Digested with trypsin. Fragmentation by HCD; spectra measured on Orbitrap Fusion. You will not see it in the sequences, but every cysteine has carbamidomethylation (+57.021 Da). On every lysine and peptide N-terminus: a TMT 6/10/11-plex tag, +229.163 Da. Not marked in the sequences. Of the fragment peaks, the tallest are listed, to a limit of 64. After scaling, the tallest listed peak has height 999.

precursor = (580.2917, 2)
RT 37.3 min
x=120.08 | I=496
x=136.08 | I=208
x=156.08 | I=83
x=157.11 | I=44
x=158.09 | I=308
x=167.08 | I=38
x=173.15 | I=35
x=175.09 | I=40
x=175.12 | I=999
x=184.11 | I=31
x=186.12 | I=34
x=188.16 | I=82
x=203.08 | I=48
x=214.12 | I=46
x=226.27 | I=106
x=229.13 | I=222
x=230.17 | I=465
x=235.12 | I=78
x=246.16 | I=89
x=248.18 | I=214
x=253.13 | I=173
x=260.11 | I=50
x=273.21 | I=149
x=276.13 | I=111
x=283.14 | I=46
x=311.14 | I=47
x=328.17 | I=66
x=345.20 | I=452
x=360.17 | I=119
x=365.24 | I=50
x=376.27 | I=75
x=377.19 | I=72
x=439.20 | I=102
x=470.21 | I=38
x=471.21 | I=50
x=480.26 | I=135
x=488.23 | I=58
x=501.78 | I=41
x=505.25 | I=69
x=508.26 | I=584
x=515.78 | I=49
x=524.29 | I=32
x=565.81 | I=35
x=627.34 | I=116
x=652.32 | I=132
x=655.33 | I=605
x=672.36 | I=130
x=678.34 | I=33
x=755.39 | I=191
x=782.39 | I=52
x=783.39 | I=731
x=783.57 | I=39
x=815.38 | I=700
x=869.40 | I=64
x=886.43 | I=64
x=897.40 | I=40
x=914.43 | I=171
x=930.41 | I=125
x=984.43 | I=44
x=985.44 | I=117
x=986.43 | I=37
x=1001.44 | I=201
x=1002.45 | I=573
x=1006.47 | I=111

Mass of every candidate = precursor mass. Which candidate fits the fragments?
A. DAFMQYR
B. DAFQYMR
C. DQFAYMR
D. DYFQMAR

Option D, DYFQMAR. The b and y ions that match come to 3 for A, 3 for B, 3 for C and 12 for D.

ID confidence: confident
Fragment matches: y1 175.12, b4 783.39, y6 815.38, b3 655.33, b2 508.26, Imm-F 120.08, intact tag 230.17, b1 345.20, y1-NH3 158.09, y2-NH3 229.13, Imm-Y 136.08, a4 755.39, y4^2+ 253.13, b5 914.43, a2 480.26, y5 652.32, y3-NH3 360.17, a3 627.34, internal-FQ 276.13, internal-YFQ 439.20, y2 246.16, y3 377.19, y4 505.25, a5 886.43, y4-NH3 488.23, internal-QM 260.11, internal-MA 203.08, internal-YF 311.14, internal-YF-CO 283.14, y1-H2O 157.11, internal-MA-CO 175.09, b5-NH3 897.40